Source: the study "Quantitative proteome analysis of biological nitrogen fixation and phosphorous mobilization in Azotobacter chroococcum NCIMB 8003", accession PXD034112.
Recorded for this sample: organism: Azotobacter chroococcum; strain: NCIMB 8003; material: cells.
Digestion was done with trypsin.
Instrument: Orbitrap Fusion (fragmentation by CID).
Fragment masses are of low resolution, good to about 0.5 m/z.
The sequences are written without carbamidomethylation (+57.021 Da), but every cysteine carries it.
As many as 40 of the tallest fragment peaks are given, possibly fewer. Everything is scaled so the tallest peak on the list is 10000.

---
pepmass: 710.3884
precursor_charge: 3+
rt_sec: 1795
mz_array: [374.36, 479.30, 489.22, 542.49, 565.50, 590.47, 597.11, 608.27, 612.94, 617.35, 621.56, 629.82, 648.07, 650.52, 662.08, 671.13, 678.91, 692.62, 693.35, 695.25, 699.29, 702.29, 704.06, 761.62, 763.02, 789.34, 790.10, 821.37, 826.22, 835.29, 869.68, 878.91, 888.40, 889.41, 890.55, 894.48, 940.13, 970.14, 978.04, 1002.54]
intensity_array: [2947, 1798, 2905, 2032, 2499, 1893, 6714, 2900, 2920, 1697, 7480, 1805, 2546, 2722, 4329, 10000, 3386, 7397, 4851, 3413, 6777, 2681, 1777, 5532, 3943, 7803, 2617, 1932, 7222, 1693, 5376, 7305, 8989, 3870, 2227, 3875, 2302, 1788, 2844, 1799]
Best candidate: EIVHELNRHIVGQDDAKR (confidence 0.99)
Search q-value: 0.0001
Measured neutral mass: 2128.143 Da
Fragment matches: 479.30 = b4+, 489.22 = y4+, 608.27 = b5+, 621.56 = b10++, 629.82 = y16+++, 648.07 = y11++, 671.13 = b11++, 699.29 = b12++, 761.62 = y13++, 789.34 = y7+, 821.37 = b14++, 826.22 = y14++, 835.29 = b7+, 878.91 = b15++, 888.40 = y8+, 889.41 = y8+ isotope, 894.48 = y15++, 978.04 = b17++